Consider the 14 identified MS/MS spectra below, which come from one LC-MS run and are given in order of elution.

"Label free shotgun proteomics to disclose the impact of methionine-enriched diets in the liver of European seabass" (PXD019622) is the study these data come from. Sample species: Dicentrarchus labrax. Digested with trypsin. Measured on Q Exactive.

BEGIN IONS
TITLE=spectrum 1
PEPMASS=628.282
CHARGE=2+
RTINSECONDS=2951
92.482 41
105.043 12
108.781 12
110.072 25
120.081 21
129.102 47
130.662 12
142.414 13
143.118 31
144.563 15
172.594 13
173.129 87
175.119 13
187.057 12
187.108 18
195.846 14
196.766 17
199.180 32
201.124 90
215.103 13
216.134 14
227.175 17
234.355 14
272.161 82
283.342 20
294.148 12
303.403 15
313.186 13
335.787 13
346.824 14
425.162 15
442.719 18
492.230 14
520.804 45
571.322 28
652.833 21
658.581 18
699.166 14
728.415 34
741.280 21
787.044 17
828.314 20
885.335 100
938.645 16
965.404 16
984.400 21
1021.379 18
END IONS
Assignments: 175.119 = y1; 741.280 = y6; 828.314 = y7; 885.335 = y8; 984.400 = y9; 201.124 = b2; 272.161 = b3; 173.129 = a2
Best match: SLAVGSGSMMC[Carbamidomethyl]R (0.99)
Theoretical neutral mass: 1254.5519 Da
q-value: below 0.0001

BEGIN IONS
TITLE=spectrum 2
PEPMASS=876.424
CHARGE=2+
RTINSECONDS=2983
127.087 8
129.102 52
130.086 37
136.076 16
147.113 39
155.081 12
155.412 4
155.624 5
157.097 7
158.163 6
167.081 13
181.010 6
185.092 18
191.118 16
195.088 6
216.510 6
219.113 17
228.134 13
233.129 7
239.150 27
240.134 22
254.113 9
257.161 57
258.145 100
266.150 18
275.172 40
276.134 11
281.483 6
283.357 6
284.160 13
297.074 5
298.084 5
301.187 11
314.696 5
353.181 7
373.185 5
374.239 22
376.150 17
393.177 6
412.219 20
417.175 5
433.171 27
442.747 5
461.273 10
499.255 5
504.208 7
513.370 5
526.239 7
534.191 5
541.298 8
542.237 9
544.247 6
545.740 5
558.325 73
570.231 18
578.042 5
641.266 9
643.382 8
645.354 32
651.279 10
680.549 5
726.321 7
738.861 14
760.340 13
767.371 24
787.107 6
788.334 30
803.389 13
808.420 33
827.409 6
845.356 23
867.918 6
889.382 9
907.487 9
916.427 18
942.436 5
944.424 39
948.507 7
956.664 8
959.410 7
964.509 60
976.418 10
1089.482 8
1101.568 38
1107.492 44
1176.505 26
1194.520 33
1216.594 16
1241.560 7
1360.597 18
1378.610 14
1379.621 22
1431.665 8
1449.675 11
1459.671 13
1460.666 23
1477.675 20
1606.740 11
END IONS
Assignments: 147.113 = y1; 275.172 = y2; 374.239 = y3; 461.273 = y4; 558.325 = y5; 645.354 = y6; 808.420 = y7; 907.487 = y8; 964.509 = y9; 1101.568 = y10; 1216.594 = y11; 738.861 = y13++; 767.371 = y14++; 219.113 = b2; 276.134 = b3; 373.185 = b4; 651.279 = b6; 788.334 = b7; 845.356 = b8; 944.424 = b9; 1107.492 = b10; 1194.520 = b11; 1378.610 = b13; 1477.675 = b14; 129.102 = y1-H2O; 130.086 = y1-NH3; 257.161 = y2-H2O; 258.145 = y2-NH3; 541.298 = y5-NH3; 1089.482 = b10-H2O; 1176.505 = b11-H2O; 1360.597 = b13-H2O; 1459.671 = b14-H2O; 191.118 = a2; 760.340 = a7; 916.427 = a9; 1449.675 = a14; 127.087 = internal GP-CO; 155.081 = internal GP; 157.097 = internal GV; 167.081 = internal SP-H2O; 185.092 = internal SP; 195.088 = internal HG; 228.134 = internal VQ; 266.150 = internal PSV-H2O; 284.160 = internal PSV; 376.150 = internal PYD; 412.219 = internal PSVQ; 433.171 = internal GPYD; 570.231 = internal PYDHG; 136.076 = immonium Y; 1379.621 = b13 isotope
Best match: FAGPYDHGVYSPSVQK (0.99)
Theoretical neutral mass: 1750.8315 Da
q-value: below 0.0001

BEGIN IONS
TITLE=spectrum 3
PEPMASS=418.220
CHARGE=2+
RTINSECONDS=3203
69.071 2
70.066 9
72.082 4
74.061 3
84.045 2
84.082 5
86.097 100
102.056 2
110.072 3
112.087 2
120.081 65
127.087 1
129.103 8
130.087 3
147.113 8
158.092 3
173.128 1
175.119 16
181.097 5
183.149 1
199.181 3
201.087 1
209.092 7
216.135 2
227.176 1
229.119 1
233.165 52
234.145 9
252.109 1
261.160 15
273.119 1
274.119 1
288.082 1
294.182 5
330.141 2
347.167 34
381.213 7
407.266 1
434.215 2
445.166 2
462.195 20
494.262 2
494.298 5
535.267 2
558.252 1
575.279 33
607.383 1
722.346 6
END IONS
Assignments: 175.119 = y1; 347.167 = y3; 462.195 = y4; 575.279 = y5; 722.346 = y6; 261.160 = b2; 158.092 = y1-NH3; 273.119 = y2-NH3; 330.141 = y3-NH3; 445.166 = y4-NH3; 558.252 = y5-NH3; 233.165 = a2; 229.119 = internal ID; 288.082 = internal DGD; 86.097 = immonium L/I; 112.087 = immonium R-NH3; 120.081 = immonium F
Best match: LFIDGDR (0.99)
Theoretical neutral mass: 834.4236 Da
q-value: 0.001

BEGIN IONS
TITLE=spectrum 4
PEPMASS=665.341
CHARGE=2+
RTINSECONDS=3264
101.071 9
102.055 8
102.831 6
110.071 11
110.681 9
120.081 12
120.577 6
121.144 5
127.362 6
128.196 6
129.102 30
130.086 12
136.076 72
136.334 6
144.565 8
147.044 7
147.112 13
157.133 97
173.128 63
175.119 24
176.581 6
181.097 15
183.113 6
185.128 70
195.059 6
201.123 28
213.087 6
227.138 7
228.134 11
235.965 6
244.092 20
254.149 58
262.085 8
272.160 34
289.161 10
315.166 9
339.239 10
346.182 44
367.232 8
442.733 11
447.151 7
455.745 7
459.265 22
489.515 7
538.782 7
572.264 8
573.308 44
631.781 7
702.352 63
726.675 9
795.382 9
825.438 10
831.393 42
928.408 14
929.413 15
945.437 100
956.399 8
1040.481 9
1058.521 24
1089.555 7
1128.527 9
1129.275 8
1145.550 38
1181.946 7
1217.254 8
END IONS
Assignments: 175.119 = y1; 289.161 = y2; 346.182 = y3; 459.265 = y4; 573.308 = y5; 702.352 = y6; 831.393 = y7; 945.437 = y8; 1058.521 = y9; 1145.550 = y10; 185.128 = b2; 272.160 = b3; 928.408 = y8-NH3; 1128.527 = y10-NH3; 254.149 = b3-H2O; 367.232 = b4-H2O; 157.133 = a2; 173.128 = internal LS-CO; 183.113 = internal LS-H2O; 201.123 = internal LS; 228.134 = internal LN; 244.092 = internal NE; 315.166 = internal SLN; 102.055 = immonium E; 929.413 = y8-NH3 isotope
Best match: ALSLNEENLGNR (0.99)
Theoretical neutral mass: 1328.6684 Da
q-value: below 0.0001

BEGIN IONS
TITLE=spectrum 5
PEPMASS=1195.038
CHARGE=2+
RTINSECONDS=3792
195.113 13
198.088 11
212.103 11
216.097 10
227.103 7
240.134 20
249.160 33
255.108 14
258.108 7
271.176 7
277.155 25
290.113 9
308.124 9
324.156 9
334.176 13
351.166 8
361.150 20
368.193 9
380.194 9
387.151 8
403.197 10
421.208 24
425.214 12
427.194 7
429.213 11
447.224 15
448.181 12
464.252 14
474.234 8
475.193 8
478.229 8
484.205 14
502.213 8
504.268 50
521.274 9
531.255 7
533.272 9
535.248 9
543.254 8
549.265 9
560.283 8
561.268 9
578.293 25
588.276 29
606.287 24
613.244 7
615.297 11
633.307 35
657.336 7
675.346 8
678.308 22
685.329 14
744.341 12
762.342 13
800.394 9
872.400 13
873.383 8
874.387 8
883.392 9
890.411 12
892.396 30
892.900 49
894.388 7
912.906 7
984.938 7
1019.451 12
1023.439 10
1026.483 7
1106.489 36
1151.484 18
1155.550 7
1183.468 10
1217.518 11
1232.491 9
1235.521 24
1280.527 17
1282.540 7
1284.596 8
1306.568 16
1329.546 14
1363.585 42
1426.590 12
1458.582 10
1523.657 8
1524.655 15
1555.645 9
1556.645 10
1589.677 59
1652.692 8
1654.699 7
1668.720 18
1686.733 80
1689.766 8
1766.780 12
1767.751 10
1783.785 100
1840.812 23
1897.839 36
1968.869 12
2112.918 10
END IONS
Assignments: 504.268 = y4; 633.307 = y5; 890.411 = y7; 1019.451 = y8; 1106.489 = y9; 1235.521 = y10; 1306.568 = y11; 1363.585 = y12; 1589.677 = y14; 1686.733 = y15; 1783.785 = y16; 892.396 = y16++; 1840.812 = y17; 1897.839 = y18; 1968.869 = y19; 984.938 = y19++; 2112.918 = y21; 277.155 = b2; 334.176 = b3; 421.208 = b4; 549.265 = b6; 606.287 = b7; 800.394 = b9; 1026.483 = b11; 615.297 = y5-H2O; 744.341 = y6-H2O; 872.400 = y7-H2O; 873.383 = y7-NH3; 1217.518 = y10-H2O; 1668.720 = y15-H2O; 883.392 = y16-H2O++; 403.197 = b4-H2O; 474.234 = b5-H2O; 531.255 = b6-H2O; 588.276 = b7-H2O; 685.329 = b8-H2O; 249.160 = a2; 521.274 = a6; 578.293 = a7; 195.113 = internal PP; 198.088 = internal GSA-H2O; 212.103 = internal GGP; 216.097 = internal GSA; 227.103 = internal PE; 258.108 = internal EQ; 290.113 = internal YGS-H2O; 308.124 = internal YGS; 324.156 = internal PPE; 387.151 = internal EQE; 478.229 = internal PPPEG; 484.205 = internal PEGAE; 502.213 = internal EEKD; 874.387 = y7-NH3 isotope; 892.900 = y16++ isotope
Best match: LYGSAGGPPPEGAESEQEEKDEL (0.99)
Theoretical neutral mass: 2388.0605 Da
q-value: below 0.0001

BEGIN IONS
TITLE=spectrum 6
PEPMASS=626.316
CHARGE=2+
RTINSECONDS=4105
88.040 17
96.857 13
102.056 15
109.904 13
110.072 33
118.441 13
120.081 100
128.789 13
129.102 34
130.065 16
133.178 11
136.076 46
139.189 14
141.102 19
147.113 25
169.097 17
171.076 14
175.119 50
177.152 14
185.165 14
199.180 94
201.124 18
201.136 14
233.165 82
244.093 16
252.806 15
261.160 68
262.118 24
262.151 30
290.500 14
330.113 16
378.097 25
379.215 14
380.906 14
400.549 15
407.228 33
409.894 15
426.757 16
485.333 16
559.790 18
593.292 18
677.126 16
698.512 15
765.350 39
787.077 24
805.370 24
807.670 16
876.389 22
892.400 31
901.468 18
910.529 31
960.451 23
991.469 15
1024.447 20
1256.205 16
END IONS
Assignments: 147.113 = y1; 407.228 = y3; 593.292 = y5; 805.370 = y7; 892.400 = y8; 991.469 = y9; 261.160 = b2; 129.102 = y1-H2O; 233.165 = a2; 88.040 = immonium D; 102.056 = immonium E; 120.081 = immonium F; 136.076 = immonium Y
Best match: FLVSPDGEPYK (0.99)
Theoretical neutral mass: 1250.6183 Da
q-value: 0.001

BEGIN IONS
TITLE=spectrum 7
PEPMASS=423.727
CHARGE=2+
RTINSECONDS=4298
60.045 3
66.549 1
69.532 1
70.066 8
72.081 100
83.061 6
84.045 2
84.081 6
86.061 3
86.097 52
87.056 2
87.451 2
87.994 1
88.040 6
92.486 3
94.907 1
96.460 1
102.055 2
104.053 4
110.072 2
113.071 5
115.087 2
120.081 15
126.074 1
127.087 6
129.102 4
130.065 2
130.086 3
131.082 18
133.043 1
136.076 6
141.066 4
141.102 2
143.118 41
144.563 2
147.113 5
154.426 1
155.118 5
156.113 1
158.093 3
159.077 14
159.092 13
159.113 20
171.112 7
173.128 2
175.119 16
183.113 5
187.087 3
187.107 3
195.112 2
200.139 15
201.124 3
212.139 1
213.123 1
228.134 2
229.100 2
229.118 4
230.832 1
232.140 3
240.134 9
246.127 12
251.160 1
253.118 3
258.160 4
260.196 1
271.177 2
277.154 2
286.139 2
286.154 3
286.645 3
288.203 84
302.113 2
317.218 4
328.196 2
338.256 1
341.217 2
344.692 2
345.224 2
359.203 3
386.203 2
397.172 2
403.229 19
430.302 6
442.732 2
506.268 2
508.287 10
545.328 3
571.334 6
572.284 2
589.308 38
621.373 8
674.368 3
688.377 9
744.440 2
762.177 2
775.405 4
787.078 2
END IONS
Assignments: 175.119 = y1; 288.203 = y2; 403.229 = y3; 589.308 = y4; 688.377 = y5; 344.692 = y5++; 775.405 = y6; 159.077 = b2; 158.093 = y1-NH3; 271.177 = y2-NH3; 386.203 = y3-NH3; 572.284 = y4-NH3; 286.154 = y4-H2O++; 286.645 = y4-NH3++; 141.066 = b2-H2O; 240.134 = b3-H2O; 131.082 = a2; 159.113 = internal SV-CO; 187.107 = internal SV; 201.124 = internal DL-CO; 229.118 = internal DL; 302.113 = internal WD; 60.045 = immonium S; 72.081 = immonium V; 86.097 = immonium L/I; 88.040 = immonium D; 159.092 = immonium W
Best match: ASVWDLR (0.99)
Theoretical neutral mass: 845.4396 Da
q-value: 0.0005

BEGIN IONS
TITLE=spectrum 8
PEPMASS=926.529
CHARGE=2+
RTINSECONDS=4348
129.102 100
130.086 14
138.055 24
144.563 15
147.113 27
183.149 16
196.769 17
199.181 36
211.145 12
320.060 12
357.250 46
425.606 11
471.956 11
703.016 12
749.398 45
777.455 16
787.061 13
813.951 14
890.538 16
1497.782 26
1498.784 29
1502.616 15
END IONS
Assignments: 147.113 = y1; 357.250 = y3; 777.455 = y7; 890.538 = y8; 1497.782 = y13; 749.398 = y13++; 129.102 = y1-H2O; 130.086 = y1-NH3; 199.181 = a2; 183.149 = internal PI-CO; 211.145 = internal PI; 1498.784 = y13 isotope
Best match: IIKPC[Carbamidomethyl]NHVLSVSFPIK (0.90)
Theoretical neutral mass: 1851.0441 Da
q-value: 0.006

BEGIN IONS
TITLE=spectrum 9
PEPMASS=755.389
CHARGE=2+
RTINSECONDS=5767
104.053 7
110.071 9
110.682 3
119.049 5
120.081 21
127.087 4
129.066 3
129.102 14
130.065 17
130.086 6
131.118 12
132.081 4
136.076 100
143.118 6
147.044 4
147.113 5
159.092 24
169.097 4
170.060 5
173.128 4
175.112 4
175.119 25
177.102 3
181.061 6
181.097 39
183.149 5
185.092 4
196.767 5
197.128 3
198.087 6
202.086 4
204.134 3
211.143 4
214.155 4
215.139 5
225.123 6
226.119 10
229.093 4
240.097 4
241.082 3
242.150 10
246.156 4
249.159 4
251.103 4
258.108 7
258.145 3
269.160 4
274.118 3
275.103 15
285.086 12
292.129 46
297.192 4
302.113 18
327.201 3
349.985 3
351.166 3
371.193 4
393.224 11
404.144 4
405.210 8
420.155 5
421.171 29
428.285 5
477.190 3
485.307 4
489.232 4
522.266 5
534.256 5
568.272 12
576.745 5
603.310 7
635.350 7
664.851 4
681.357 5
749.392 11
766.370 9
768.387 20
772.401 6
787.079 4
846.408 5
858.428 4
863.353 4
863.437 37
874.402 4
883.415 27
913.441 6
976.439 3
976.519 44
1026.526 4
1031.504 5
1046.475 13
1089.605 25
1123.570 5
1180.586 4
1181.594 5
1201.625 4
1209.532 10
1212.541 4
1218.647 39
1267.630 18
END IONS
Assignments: 175.119 = y1; 246.156 = y2; 393.224 = y3; 522.266 = y4; 635.350 = y5; 749.392 = y6; 863.437 = y7; 976.519 = y8; 1089.605 = y9; 1218.647 = y10; 292.129 = b2; 421.171 = b3; 534.256 = b4; 846.408 = y7-NH3; 1201.625 = y10-NH3; 664.851 = y11-H2O++; 274.118 = b2-H2O; 275.103 = b2-NH3; 404.144 = b3-NH3; 229.093 = internal NN; 240.097 = internal QE-H2O; 258.108 = internal QE; 371.193 = internal QEI; 120.081 = immonium F; 136.076 = immonium Y
Best match: YQEIINNLEFAR (0.99)
Theoretical neutral mass: 1508.7623 Da
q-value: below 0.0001

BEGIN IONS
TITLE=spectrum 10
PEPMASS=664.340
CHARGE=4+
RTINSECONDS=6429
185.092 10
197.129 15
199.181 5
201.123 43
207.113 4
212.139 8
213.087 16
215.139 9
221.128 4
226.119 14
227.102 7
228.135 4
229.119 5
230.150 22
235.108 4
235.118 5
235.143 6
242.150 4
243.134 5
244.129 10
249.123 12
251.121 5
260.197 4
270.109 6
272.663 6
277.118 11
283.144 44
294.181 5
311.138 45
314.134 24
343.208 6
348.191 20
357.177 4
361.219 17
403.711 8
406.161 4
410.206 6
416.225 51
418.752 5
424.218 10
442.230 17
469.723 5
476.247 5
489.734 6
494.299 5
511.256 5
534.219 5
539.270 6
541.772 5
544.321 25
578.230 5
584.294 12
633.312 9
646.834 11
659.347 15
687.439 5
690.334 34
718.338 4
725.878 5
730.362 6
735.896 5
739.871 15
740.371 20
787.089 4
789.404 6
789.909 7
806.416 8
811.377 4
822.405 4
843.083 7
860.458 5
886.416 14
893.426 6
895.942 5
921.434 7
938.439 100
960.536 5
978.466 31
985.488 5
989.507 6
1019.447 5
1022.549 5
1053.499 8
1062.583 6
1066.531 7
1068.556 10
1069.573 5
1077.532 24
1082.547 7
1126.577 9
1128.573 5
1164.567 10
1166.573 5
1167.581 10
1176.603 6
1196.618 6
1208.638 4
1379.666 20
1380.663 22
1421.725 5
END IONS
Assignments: 416.225 = y4; 544.321 = y5; 272.663 = y5++; 659.347 = y6; 806.416 = y7; 403.711 = y7++; 921.434 = y8; 978.466 = y9; 489.734 = y9++; 1077.532 = y10; 539.270 = y10++; 1176.603 = y11; 244.129 = b2; 646.834 = b11++; 739.871 = b12++; 789.404 = b13++; 226.119 = b2-H2O; 227.102 = b2-NH3; 1128.573 = b10-NH3; 348.191 = internal VTF; 740.371 = b12++ isotope; 789.909 = b13++ isotope
Best match: KDDGYIRPVTFWVVGDFDKPSGR (0.90)
Theoretical neutral mass: 2653.3289 Da
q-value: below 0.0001

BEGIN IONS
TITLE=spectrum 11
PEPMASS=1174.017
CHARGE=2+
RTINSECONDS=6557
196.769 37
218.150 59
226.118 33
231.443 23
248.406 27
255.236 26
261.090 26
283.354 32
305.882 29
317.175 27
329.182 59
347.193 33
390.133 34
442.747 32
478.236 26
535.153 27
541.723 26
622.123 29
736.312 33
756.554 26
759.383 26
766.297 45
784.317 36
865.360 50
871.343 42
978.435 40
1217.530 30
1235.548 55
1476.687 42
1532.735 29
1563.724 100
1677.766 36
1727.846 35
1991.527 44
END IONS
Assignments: 218.150 = y2; 347.193 = y3; 478.236 = y4; 736.312 = y6; 865.360 = y7; 1235.548 = y10; 1476.687 = y12; 1563.724 = y13; 1677.766 = y14; 784.317 = b7; 871.343 = b8; 329.182 = y3-H2O; 1217.530 = y10-H2O; 766.297 = b7-H2O; 261.090 = internal EM; 390.133 = internal EEM
Best match: [Gln->pyro-Glu]-QAEDDKNSLQEQLEEEMEAK (0.99)
Theoretical neutral mass: 2346.0169 Da
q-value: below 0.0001

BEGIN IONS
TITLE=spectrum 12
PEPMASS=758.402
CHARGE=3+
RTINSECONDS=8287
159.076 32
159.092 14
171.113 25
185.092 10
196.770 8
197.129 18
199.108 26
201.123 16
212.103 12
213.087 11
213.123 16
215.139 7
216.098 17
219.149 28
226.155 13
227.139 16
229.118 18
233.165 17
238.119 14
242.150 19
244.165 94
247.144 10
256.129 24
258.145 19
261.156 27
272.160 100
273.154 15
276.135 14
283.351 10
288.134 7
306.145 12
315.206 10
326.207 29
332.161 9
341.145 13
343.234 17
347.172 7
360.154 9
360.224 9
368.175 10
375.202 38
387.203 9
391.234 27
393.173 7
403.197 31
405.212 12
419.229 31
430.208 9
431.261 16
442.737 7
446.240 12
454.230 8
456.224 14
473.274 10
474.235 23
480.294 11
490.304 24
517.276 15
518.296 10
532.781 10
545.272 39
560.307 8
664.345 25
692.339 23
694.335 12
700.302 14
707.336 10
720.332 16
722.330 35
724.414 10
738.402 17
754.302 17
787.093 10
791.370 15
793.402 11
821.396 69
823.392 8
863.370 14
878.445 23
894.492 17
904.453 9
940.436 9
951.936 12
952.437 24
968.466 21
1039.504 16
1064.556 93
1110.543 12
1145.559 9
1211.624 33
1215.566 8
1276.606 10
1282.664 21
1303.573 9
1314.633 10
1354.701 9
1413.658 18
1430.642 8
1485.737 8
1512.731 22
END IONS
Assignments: 244.165 = y2; 343.234 = y3; 480.294 = y4; 724.414 = y6; 1064.556 = y9; 532.781 = y9++; 1211.624 = y10; 1282.664 = y11; 878.445 = y16++; 159.076 = b2; 272.160 = b3; 419.229 = b4; 518.296 = b5; 226.155 = y2-H2O; 227.139 = y2-NH3; 326.207 = y3-NH3; 391.234 = a4; 490.304 = a5; 238.119 = internal PTG-H2O; 256.129 = internal PTG; 276.135 = internal GFA; 288.134 = internal TGF-H2O; 306.145 = internal TGF; 341.145 = internal PNE; 347.172 = internal GFAA; 368.175 = internal MHV; 387.203 = internal AAFP; 403.197 = internal PTGF; 430.208 = internal AFPN; 454.230 = internal PNEL; 474.235 = internal PTGFA; 545.272 = internal PTGFAA; 722.330 = internal PNELMH
Best match: TGIFVPTGFAAFPNELMHVPK (0.90)
Theoretical neutral mass: 2272.1714 Da
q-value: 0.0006

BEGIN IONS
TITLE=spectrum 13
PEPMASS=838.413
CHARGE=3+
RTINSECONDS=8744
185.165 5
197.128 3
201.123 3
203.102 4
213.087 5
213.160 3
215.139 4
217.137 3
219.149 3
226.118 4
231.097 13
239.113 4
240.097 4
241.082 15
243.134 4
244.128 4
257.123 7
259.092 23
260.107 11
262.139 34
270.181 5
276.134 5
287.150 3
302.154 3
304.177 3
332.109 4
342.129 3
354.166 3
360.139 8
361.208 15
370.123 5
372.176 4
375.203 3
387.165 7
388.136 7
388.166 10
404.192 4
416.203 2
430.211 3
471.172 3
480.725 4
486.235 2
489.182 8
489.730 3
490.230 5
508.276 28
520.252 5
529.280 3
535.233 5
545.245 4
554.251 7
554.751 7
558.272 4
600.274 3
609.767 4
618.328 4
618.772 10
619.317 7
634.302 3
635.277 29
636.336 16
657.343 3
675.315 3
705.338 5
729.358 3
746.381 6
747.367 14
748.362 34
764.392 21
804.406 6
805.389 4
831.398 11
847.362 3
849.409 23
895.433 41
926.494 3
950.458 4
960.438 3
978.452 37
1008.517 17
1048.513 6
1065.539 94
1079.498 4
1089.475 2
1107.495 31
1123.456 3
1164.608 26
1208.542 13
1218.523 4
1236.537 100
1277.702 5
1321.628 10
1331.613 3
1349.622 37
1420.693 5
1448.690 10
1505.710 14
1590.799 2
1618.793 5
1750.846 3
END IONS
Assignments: 262.139 = y2; 361.208 = y3; 508.276 = y4; 636.336 = y5; 764.392 = y6; 895.433 = y7; 1008.517 = y8; 1065.539 = y9; 1164.608 = y10; 1277.702 = y11; 304.177 = b2; 520.252 = b4; 635.277 = b5; 748.362 = b6; 849.409 = b7; 978.452 = b8; 489.730 = b8++; 1107.495 = b9; 554.251 = b9++; 1236.537 = b10; 618.772 = b10++; 1349.622 = b11; 675.315 = b11++; 1448.690 = b12; 1505.710 = b13; 1618.793 = b14; 244.128 = y2-H2O; 618.328 = y5-H2O; 746.381 = y6-H2O; 747.367 = y6-NH3; 1048.513 = y9-NH3; 287.150 = b2-NH3; 831.398 = b7-H2O; 416.203 = b7-H2O++; 960.438 = b8-H2O; 480.725 = b8-H2O++; 1089.475 = b9-H2O; 545.245 = b9-H2O++; 1218.523 = b10-H2O; 609.767 = b10-H2O++; 1331.613 = b11-H2O; 950.458 = a8; 1079.498 = a9; 1208.542 = a10; 1321.628 = a11; 1420.693 = a12; 1590.799 = a14; 185.165 = internal LV-CO; 197.128 = internal IT-H2O; 203.102 = internal TE-CO; 213.087 = internal TE-H2O; 213.160 = internal LV; 215.139 = internal IT; 231.097 = internal TE; 241.082 = internal EE-H2O; 243.134 = internal EL; 257.123 = internal QQ; 259.092 = internal EE; 260.107 = internal MQ; 270.181 = internal LVG; 276.134 = internal QF; 302.154 = internal GLM; 332.109 = internal SED; 342.129 = internal TEE-H2O; 354.166 = internal EEL-H2O; 360.139 = internal TEE; 370.123 = internal EEE-H2O; 372.176 = internal EEL; 375.203 = internal QFV; 388.136 = internal EEE; 388.166 = internal MQQ; 404.192 = internal QQF; 430.211 = internal GLMQ; 489.182 = internal TEEE; 490.230 = internal QFVD; 535.233 = internal MQQF; 554.751 = b9++ isotope
Best match: FRSEDITEEELVGLMQQFVDK (0.99)
Theoretical neutral mass: 2512.2156 Da
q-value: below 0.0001

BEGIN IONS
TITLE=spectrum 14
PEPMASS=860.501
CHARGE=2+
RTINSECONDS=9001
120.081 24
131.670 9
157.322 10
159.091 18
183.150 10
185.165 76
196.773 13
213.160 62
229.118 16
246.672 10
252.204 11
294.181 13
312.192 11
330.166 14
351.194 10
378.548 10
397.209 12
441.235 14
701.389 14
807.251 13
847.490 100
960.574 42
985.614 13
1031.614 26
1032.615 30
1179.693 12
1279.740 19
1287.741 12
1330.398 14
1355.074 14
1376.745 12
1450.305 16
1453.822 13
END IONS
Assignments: 294.181 = y2; 847.490 = y7; 960.574 = y8; 1031.614 = y9; 1279.740 = y11; 213.160 = b2; 1376.745 = y12-H2O; 185.165 = a2; 229.118 = internal LD; 312.192 = internal PLT; 330.166 = internal LDT; 441.235 = internal PLTE; 701.389 = internal PLTELF; 120.081 = immonium F; 1032.615 = y9 isotope
Best match: LVLDTFALPLTELFK (0.90)
Theoretical neutral mass: 1718.9859 Da
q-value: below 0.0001